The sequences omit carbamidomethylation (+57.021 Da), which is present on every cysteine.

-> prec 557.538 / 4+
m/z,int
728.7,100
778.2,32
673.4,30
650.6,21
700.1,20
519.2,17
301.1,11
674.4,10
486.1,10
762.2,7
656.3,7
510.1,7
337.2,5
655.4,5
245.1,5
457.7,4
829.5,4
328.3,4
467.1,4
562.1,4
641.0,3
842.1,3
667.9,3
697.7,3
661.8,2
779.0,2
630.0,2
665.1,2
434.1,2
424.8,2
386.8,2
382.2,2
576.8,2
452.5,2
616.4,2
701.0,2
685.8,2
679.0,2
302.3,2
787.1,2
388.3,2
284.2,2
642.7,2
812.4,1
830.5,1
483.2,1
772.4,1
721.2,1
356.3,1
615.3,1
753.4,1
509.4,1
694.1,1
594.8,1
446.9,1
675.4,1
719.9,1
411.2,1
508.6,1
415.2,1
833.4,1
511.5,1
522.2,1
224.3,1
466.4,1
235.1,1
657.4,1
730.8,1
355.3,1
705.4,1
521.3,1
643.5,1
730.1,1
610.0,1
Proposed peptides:
1) IIEKRDHPYFVGVQYHPE 99%
Molecular formula: C104H151N27O28 | Share of listed intensity explained: 66% | Bonds covered: 6 of 17 | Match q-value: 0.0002 | Source protein: CTP synthase (ura7, O42644) | Measured neutral mass: 2226.123 Da
Assignments: 245.1 is y2; 673.4 is y5; 337.2 is y5++; 829.5 is y7; 650.6 is b10++; 700.1 is b11++; 728.7 is b12++; 778.2 is b13++; 519.2 is b13+++; 842.1 is b14++; 655.4 is y5-H2O; 328.3 is a3; 674.4 is y5 M+1; 830.5 is y7 M+1

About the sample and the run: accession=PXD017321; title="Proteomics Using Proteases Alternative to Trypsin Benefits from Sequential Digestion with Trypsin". The sample was sourced from Schizosaccharomyces pombe OY26. Acquisition: CID on LTQ Orbitrap Elite. Fragment m/z values are accurate only to about 0.5.